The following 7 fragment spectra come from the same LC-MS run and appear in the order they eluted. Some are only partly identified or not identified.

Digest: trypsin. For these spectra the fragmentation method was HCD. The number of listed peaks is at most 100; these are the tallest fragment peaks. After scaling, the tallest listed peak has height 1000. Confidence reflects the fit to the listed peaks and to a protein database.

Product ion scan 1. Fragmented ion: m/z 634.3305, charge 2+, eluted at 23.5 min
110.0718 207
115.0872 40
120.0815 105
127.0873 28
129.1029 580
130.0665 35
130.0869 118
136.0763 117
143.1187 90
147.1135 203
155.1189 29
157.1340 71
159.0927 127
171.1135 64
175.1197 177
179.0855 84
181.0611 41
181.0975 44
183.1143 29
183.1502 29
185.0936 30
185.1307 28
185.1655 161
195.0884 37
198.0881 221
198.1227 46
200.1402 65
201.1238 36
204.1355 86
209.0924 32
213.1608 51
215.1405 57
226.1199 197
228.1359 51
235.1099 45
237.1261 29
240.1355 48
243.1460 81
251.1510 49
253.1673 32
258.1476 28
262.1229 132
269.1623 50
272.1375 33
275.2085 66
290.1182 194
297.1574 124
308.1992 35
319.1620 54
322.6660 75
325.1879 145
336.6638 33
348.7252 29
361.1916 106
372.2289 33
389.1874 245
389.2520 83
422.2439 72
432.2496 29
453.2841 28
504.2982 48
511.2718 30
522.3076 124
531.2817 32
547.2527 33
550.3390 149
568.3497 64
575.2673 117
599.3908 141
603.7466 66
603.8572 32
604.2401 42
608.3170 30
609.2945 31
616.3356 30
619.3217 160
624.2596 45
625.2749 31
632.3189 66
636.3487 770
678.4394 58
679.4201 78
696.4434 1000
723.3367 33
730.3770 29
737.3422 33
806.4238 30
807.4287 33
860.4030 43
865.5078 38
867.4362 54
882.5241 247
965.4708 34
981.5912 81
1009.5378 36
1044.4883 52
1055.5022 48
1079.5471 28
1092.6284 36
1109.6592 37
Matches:
- VIEEDHIIN(+0.98)GK (uncertain, 55%)
- something else (uncertain, 45%)
Ions assigned: 110.0718 -> immonium H | 129.1029 -> y1-H2O | 130.0869 -> y1-NH3 | 147.1135 -> y1 | 185.1655 -> a2 | 204.1355 -> y2 | 213.1608 -> b2 | 319.1620 -> y3 | 432.2496 -> y4 | 723.3367 -> b6 | 1055.5022 -> y9

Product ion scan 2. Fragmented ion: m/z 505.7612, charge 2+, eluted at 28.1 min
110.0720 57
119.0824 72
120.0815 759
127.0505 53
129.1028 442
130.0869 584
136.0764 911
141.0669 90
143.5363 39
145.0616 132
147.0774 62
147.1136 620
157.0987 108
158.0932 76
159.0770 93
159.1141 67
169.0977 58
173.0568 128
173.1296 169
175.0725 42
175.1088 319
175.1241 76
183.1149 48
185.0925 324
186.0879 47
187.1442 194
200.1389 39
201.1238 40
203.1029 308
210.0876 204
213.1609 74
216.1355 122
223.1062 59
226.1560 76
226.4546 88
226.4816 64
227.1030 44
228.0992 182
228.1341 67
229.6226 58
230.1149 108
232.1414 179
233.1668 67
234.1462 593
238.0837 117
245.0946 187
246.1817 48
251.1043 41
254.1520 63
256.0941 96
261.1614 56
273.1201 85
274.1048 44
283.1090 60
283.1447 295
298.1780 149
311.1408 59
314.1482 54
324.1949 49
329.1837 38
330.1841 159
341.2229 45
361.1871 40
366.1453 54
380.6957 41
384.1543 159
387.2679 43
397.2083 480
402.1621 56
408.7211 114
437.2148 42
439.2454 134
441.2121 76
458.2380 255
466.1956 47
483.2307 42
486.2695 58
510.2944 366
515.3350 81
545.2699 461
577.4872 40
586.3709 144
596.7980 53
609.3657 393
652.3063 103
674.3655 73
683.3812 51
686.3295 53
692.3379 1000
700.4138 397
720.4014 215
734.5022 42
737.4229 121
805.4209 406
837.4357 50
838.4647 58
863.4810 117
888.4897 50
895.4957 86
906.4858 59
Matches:
- N(+0.98)GTQVLYSK (secure, 99%)
Molecular formula: C44H71N11O16
Ions assigned: 129.1028 -> y1-H2O | 130.0869 -> y1-NH3 | 136.0764 -> immonium Y | 145.0616 -> a2 | 147.1136 -> y1 | 173.0568 -> b2 | 216.1355 -> y2-H2O | 234.1462 -> y2 | 256.0941 -> b3-H2O | 274.1048 -> b3 | 329.1837 -> internal TQV | 341.2229 -> internal QVL | 384.1543 -> b4-H2O | 397.2083 -> y3 | 402.1621 -> b4 | 439.2454 -> y8-H2O^2 | 510.2944 -> y4 | 609.3657 -> y5 | 720.4014 -> y6-NH3 | 737.4229 -> y6 | 838.4647 -> y7 | 895.4957 -> y8

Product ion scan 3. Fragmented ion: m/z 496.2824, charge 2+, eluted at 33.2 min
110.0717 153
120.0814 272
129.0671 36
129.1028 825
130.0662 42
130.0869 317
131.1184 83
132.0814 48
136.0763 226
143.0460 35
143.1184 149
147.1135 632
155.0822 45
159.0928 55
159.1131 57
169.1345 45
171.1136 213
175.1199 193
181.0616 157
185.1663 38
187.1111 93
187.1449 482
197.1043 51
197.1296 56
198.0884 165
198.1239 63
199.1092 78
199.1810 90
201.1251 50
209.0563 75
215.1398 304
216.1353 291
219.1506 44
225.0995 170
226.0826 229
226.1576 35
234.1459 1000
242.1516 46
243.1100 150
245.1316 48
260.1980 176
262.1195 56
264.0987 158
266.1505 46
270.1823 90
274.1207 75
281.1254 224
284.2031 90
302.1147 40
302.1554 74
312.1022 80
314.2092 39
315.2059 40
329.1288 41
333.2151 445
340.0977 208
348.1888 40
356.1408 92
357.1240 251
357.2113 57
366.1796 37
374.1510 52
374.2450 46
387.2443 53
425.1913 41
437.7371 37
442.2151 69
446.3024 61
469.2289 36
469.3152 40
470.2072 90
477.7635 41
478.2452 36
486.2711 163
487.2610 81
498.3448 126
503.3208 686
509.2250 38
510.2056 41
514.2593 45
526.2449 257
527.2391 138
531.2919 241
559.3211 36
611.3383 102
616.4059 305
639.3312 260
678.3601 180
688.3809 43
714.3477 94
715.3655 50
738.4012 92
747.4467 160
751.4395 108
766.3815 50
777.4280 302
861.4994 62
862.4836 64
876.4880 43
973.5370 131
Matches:
- QNMLGIVSK via the M+2 peak (probable, 90%)
Molecular formula: C42H76N12O13S
Ions assigned: 129.1028 -> y1-H2O | 130.0869 -> y1-NH3 | 143.1184 -> internal LG-CO | 147.1135 -> y1 | 171.1136 -> internal LG | 215.1398 -> y4-NH3^2 | 216.1353 -> y2-H2O | 225.0995 -> b2-H2O | 226.0826 -> b2-NH3 | 234.1459 -> y2 | 243.1100 -> b2 | 245.1316 -> internal ML | 270.1823 -> internal GIV | 302.1554 -> internal MLG | 315.2059 -> y3-H2O | 333.2151 -> y3 | 356.1408 -> b3-H2O | 357.1240 -> b3-NH3 | 374.1510 -> b3 | 446.3024 -> y4 | 469.2289 -> b4-H2O | 470.2072 -> b4-NH3 | 486.2711 -> precursor-H2O^2 | 503.3208 -> y5 | 526.2449 -> b5-H2O | 616.4059 -> y6 | 639.3312 -> b6-H2O | 738.4012 -> b7-H2O | 747.4467 -> y7

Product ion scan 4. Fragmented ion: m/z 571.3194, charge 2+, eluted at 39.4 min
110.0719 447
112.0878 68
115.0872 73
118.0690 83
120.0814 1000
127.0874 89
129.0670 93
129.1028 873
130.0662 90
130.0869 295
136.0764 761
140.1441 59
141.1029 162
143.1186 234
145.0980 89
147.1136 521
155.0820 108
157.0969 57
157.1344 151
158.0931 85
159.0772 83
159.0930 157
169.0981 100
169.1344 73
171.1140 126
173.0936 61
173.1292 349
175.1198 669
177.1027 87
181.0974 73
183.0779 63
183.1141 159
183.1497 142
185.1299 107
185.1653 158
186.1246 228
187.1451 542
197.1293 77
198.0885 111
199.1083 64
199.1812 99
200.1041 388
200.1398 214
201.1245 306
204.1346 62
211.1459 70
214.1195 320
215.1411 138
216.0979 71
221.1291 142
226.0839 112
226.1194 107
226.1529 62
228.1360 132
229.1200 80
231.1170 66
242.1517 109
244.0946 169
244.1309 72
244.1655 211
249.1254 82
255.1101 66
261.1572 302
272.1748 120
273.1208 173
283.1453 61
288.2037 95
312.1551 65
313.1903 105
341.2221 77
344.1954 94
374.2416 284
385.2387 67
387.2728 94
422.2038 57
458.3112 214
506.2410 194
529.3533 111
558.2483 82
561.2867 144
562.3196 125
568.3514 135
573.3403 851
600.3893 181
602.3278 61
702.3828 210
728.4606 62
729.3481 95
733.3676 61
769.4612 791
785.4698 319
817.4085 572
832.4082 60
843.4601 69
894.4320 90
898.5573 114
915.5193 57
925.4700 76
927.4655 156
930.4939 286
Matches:
- QDIGQAAGLLR (probable, 90%)
Molecular formula: C48H84N16O16
Ions assigned: 112.0878 -> immonium R-NH3 | 158.0931 -> y1-NH3 | 175.1198 -> y1 | 216.0979 -> a2 | 226.0839 -> b2-H2O | 244.0946 -> b2 | 288.2037 -> y2 | 458.3112 -> y4 | 529.3533 -> y5 | 562.3196 -> precursor-H2O^2 | 600.3893 -> y6 | 728.4606 -> y7 | 785.4698 -> y8 | 898.5573 -> y9

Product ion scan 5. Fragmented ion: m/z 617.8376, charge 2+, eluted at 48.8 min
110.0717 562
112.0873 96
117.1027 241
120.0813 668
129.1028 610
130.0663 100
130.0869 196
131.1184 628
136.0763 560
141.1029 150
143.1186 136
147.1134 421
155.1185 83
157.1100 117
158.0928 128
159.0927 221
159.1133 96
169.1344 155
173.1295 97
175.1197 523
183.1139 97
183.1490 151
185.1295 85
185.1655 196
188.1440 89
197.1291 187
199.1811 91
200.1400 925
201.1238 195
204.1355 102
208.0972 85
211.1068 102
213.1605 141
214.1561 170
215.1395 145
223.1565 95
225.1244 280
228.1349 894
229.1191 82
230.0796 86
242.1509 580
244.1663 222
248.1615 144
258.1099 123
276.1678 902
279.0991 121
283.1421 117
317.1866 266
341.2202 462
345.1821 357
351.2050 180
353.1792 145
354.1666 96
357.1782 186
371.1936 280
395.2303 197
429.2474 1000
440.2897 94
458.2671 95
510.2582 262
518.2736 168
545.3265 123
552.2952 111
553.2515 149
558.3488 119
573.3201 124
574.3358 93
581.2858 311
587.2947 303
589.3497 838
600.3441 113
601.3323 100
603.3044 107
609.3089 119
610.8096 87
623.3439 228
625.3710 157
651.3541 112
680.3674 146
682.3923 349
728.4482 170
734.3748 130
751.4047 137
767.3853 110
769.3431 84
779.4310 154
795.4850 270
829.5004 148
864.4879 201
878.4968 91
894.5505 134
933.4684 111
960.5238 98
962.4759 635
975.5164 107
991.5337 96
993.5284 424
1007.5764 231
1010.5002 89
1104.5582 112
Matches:
- VQEVVSEIFGK (probable, 85%)
- something else (outside chance, 15%)
Molecular formula: C56H91N13O18
Ions assigned: 120.0813 -> immonium F | 129.1028 -> y1-H2O | 130.0869 -> y1-NH3 | 147.1134 -> y1 | 200.1400 -> a2 | 204.1355 -> y2 | 211.1068 -> b2-NH3 | 228.1349 -> b2 | 351.2050 -> y3 | 357.1782 -> b3 | 680.3674 -> y6 | 779.4310 -> y7 | 878.4968 -> y8

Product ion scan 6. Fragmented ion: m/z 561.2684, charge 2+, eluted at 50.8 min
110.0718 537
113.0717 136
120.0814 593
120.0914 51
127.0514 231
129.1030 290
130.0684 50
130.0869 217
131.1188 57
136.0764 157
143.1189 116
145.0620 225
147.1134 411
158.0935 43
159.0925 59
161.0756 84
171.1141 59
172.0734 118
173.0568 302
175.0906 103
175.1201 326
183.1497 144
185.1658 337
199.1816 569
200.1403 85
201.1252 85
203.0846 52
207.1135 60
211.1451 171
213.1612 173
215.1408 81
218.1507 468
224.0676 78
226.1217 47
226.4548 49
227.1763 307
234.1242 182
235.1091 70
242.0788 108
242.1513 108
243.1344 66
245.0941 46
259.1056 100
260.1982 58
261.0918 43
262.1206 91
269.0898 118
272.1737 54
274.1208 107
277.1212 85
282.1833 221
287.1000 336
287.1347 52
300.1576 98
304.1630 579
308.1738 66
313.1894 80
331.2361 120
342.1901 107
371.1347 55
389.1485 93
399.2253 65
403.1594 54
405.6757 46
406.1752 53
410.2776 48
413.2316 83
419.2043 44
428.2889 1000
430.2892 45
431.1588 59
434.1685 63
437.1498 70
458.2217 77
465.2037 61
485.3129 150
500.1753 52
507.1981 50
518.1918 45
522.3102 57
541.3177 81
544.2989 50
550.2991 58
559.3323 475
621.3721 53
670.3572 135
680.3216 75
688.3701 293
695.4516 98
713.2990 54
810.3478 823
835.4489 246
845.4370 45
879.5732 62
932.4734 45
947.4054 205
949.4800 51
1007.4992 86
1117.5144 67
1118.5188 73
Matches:
- N(+0.98)GNFEMPLAK (probable, 95%)
Molecular formula: C49H76N12O16S
Ions assigned: 120.0814 -> immonium F | 129.1030 -> y1-H2O | 130.0869 -> y1-NH3 | 145.0620 -> a2 | 147.1134 -> y1 | 173.0568 -> b2 | 200.1403 -> y2-H2O | 201.1252 -> y2-NH3 | 218.1507 -> y2 | 259.1056 -> a3 | 269.0898 -> b3-H2O | 282.1833 -> internal PLA | 287.1000 -> b3 | 331.2361 -> y3 | 406.1752 -> a4 | 410.2776 -> y4-H2O | 428.2889 -> y4 | 434.1685 -> b4 | 559.3323 -> y5 | 670.3572 -> y6-H2O | 688.3701 -> y6 | 835.4489 -> y7 | 949.4800 -> y8

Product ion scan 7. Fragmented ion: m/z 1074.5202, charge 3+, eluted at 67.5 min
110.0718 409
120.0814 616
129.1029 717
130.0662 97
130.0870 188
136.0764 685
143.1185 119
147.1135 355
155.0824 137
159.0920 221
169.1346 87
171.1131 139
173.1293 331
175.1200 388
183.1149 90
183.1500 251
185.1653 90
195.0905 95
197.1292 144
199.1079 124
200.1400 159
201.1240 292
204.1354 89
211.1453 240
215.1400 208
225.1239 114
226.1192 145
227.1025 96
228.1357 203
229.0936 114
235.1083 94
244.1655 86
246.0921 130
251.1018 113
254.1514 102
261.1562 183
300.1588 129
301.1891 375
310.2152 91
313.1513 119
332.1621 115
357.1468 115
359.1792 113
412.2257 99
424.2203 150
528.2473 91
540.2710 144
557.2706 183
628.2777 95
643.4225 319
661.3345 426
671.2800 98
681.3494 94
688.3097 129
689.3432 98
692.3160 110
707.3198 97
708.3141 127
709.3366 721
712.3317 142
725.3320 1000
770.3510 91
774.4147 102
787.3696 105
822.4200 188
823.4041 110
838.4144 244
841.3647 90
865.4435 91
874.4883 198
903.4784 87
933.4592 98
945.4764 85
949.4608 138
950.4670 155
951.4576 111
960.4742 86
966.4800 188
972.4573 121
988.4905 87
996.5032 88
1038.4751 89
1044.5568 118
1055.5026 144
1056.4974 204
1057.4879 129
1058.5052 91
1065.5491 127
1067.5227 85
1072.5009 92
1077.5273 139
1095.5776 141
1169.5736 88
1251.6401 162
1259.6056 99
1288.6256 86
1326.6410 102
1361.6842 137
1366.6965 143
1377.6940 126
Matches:
- TVNNQMVNATLMNIADNPTNVQLPGM(+15.99)YNK (probable, 95%)
Molecular formula: C135H221N39O46S3
Ions assigned: 129.1029 -> y1-H2O | 130.0870 -> y1-NH3 | 136.0764 -> immonium Y | 147.1135 -> y1 | 173.1293 -> a2 | 183.1149 -> b2-H2O | 201.1240 -> b2 | 261.1562 -> y2 | 300.1588 -> internal IAD | 313.1513 -> internal NPT | 424.2203 -> y3 | 557.2706 -> b5 | 628.2777 -> y5 | 661.3345 -> y6-CH4SO | 671.2800 -> b6-NH3 | 688.3097 -> b6 | 689.3432 -> y12^2 | 725.3320 -> y6 | 770.3510 -> b7-NH3 | 774.4147 -> y7-CH4SO | 787.3696 -> b7 | 838.4144 -> y7 | 966.4800 -> y8 | 972.4573 -> b9 | 1055.5026 -> b10-H2O | 1065.5491 -> y9 | 1169.5736 -> b11-NH3 | 1377.6940 -> y12